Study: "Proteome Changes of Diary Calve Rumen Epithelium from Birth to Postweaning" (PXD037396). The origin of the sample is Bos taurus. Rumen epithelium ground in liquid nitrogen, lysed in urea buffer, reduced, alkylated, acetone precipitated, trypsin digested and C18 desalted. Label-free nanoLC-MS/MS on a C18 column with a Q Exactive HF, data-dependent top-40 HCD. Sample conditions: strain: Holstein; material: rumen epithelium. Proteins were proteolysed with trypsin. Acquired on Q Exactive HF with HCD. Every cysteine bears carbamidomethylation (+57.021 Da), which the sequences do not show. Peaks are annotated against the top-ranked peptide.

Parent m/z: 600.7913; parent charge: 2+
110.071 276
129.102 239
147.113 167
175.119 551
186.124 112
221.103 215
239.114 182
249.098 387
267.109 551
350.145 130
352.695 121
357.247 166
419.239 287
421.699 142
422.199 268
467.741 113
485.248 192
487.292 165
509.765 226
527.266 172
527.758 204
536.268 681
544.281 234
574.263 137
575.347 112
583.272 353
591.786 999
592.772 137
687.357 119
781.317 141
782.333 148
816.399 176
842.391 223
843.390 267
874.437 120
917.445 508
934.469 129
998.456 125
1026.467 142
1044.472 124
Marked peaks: 110.07 = immonium H; 175.12 = y1; 239.11 = a2; 249.10 = b2-H2O; 267.11 = b2; 350.15 = b3-H2O; 352.70 = y5²⁺; 419.24 = y3; 467.74 = y7²⁺; 527.27 = y8-H2O²⁺; 527.76 = y8-NH3²⁺; 536.27 = y8²⁺; 575.35 = y4; 591.79 = precursor-H2O²⁺; 687.36 = y5-NH3; 782.33 = b6; 816.40 = y6-NH3; 917.45 = y7-NH3; 934.47 = y7; 1026.47 = b8
Call: EHTEERPFR
Probability: 99%
Other possibilities: none in contention
Formula: C51H77N17O17
Monoisotopic mass: 1199.5683 Da
Precursor error: -0.2 ppm
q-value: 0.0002
Neutral mass: 1199.568 Da